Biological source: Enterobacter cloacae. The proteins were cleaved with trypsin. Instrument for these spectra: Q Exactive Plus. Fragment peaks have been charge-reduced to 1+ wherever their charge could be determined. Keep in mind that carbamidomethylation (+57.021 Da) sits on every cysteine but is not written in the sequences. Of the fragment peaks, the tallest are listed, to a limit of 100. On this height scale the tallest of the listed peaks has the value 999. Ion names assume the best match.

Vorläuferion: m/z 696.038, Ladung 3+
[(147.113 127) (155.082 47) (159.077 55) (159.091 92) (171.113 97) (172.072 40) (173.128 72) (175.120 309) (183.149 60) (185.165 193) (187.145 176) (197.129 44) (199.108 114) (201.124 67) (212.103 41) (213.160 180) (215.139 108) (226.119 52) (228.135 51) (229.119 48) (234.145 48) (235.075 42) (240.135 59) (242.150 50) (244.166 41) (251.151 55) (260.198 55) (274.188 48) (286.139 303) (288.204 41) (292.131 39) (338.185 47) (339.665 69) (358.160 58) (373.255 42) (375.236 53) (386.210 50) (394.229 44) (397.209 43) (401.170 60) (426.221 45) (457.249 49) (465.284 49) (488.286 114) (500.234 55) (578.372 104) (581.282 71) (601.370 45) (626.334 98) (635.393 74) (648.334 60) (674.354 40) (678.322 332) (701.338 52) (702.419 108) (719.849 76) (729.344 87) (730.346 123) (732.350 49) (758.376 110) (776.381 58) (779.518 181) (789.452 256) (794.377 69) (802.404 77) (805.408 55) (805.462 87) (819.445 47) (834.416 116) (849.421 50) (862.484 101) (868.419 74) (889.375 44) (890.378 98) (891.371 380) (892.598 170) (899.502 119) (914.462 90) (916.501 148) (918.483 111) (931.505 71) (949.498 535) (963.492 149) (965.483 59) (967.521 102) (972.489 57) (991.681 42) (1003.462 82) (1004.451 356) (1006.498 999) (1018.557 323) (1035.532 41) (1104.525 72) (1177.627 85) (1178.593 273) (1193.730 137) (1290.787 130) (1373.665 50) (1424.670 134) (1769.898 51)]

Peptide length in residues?
Residues: 20.

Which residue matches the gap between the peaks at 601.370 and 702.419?
That is a gap of 101.049, so it matches threonine (T) (residue mass 101.048).

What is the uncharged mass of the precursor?
Using (m/z − 1.00728) × 3, the mass is 2085.092 Da.

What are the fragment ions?
175.120 -> y_1+; 251.151 -> b_2+; 274.188 -> y_2+; 373.255 -> y_3+; 465.284 -> b_4+; 488.286 -> y_4+; 578.372 -> b_5+; 601.370 -> y_5+; 635.393 -> b_6+; 702.419 -> y_6+; 789.452 -> y_7+; 802.404 -> y_16-H2O++; 805.462 -> b_8-H2O+; 862.484 -> b_9-H2O+; 918.483 -> y_18++; 949.498 -> b_10-H2O+; 967.521 -> b_10+; 1006.498 -> y_9+

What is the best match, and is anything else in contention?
{"HLTLLGSTGSIGCSTLDVVR": "99%"}

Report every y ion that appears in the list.
y1, y2, y3, y4, y5, y6, y7, y9 and y18.

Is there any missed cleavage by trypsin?
No.

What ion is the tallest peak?
The peak at m/z 1006.498 belongs to y_9+, i.e. the last 9 residues (GCSTLDVVR), charge 1+.